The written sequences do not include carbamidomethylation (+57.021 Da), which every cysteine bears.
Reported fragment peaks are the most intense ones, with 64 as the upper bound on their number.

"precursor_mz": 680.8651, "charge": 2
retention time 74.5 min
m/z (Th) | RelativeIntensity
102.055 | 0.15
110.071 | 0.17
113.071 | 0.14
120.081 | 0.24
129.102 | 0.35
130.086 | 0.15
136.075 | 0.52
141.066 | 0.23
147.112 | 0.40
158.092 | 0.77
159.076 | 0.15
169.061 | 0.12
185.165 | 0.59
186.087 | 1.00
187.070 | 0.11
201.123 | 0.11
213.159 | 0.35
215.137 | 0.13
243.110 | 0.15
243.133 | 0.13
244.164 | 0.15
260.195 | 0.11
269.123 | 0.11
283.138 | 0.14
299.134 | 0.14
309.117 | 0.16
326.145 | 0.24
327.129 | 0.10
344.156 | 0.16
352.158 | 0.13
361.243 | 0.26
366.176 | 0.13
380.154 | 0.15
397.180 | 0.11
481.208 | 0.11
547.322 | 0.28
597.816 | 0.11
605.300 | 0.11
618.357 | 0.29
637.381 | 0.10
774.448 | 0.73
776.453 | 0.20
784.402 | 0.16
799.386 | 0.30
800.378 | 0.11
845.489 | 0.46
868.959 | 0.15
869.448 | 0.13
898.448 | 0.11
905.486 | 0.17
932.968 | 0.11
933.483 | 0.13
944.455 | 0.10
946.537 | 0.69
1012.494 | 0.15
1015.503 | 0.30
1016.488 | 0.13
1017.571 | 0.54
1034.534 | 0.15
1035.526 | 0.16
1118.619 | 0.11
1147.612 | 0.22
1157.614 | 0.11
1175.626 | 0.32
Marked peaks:
y1-H2O 129.10
y1-NH3 130.09
int GT-H2O 141.07
y1 147.11
a2 158.09
int GT 159.08
b2-NH3 169.06
b2 186.09
int TI 215.14
b3 243.11
y2 260.20
b4-H2O 326.15
b4-NH3 327.13
b4 344.16
y3 361.24
b5-H2O 397.18
y4 547.32
y5 618.36
y7 774.45
y8 845.49
y9 946.54
y10 1017.57
y11 1118.62
y12 1175.63
Candidate peptides: {"NAGTATAGVAWTIK": "very strong"}
Modified residues: none; Formula: C60H97N17O19; Monoisotopic mass: 1359.7147 Da; Intensity explained: 53%; Protein's organism: Bacillus atrophaeus; Neutral mass: 1359.716 Da

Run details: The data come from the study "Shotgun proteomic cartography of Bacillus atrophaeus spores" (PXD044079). Biological source: Bacillus atrophaeus ATCC 9372. The sample: strain: ATCC 9372; material: spores; extract: SDS-PAGE single band, trypsin digest. Protein cleavage by trypsin. Acquisition was done on Q Exactive HF.